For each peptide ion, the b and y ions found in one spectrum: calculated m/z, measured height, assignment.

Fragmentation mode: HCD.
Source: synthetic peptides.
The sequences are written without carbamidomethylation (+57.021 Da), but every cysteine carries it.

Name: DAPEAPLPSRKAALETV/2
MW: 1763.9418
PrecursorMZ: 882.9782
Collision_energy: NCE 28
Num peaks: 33
118.086 2 y1
187.071 2 b2
219.134 8 y2
284.124 6 b3
348.177 3 y3
413.167 24 b4
461.261 2 y4
484.204 32 b5
536.311 6 y10²⁺
581.257 5 b6
603.335 1 y6
617.333 2 b12²⁺
641.380 29 y12²⁺
652.852 5 b13²⁺
676.898 33 y13²⁺
694.341 6 b7
709.394 7 b14²⁺
773.915 17 b15²⁺
789.946 100 y15²⁺
824.439 14 b16²⁺
825.465 47 y16²⁺
887.531 1 y8
974.563 1 y9
1034.526 1 b10
1071.616 28 y10
1162.621 3 b11
1184.700 3 y11
1233.659 3 b12
1281.753 56 y12
1304.696 3 b13
1352.790 6 y13
1417.780 3 b14
1481.832 2 y14

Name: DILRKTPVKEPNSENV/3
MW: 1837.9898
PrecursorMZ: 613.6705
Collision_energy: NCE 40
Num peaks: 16
118.086 70 y1
229.118 48 b2
232.129 78 y2
364.227 46 b6²⁺
498.303 51 b4
526.335 25 b9²⁺
590.856 62 b10²⁺
626.398 100 b5
639.382 17 b11²⁺
696.404 15 b12²⁺
727.446 79 b6
739.920 16 b13²⁺
804.441 15 b14²⁺
923.567 80 b8
1051.662 80 b9
1180.705 76 b10

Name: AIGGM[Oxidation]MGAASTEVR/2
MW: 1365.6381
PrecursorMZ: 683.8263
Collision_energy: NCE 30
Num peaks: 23
175.119 13 y1
185.128 13 b2
242.150 5 b3
274.187 16 y2
299.171 6 b4
403.230 5 y3
446.207 6 b5
504.278 10 y4
534.744 7 y10²⁺
563.255 1 y11²⁺
577.247 4 b6
591.310 32 y5
591.766 7 y12²⁺
648.308 8 y13²⁺
662.347 48 y6
705.306 2 b8
733.384 27 y7
776.343 1 b9
790.405 100 y8
921.446 53 y9
1068.481 5 y10
1125.503 6 y11
1182.524 39 y12